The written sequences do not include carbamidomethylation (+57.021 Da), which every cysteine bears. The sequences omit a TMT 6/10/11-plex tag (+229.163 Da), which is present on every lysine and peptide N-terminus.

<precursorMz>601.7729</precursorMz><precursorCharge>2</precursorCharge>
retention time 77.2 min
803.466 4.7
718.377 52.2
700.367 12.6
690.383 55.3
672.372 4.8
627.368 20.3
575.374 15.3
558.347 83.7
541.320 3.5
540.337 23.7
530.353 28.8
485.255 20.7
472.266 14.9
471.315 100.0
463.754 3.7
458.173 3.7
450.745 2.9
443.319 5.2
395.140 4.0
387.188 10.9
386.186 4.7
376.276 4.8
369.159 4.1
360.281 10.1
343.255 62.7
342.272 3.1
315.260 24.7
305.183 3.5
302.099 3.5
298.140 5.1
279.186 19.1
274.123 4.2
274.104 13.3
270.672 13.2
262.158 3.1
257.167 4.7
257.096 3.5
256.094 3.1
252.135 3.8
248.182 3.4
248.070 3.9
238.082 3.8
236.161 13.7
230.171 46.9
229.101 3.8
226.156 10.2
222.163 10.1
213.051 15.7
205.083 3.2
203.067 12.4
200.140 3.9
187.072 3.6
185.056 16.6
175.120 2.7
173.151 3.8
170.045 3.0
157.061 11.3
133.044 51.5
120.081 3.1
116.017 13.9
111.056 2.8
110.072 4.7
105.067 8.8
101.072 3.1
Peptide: IQSCLS(+79.97)DA
Probability correct: 90%
Next best: IQSCIS(+79.97)DA (confidence 5%)
The I/L forms fit the peaks equally well.
PTMs: phosphorylation on S6 | Molecular formula: C43[13C]4H81N11[15N]O20PS | Precursor mass error: +4.9 ppm | Matched intensity: 64% | Backbone bonds with an ion: 5 of 7 | Residues whose order the peaks leave open: L5-S6, D7-A8
Assignments, assuming the first: 471.315 is b2, 558.347 is b3, 343.255 is b1, 690.383 is a4, 718.377 is b4, 133.044 is C(cam) immonium, 230.171 is intact tag, 530.353 is a3, 315.260 is a1, 540.337 is b3-18, 274.104 is y3-98, 700.367 is b4-18, 387.188 is y4-98, 443.319 is a2, 274.123 is internal-CL, 248.070 is internal-SC, 187.072 is y2-18, 541.320 is b3-17, 205.083 is y2, 101.072 is Q immonium

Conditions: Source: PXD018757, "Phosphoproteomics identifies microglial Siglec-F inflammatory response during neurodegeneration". In terms of species, the sample is from Mus musculus. Enzymatic digestion was performed using trypsin. Spectra were acquired by HCD fragmentation.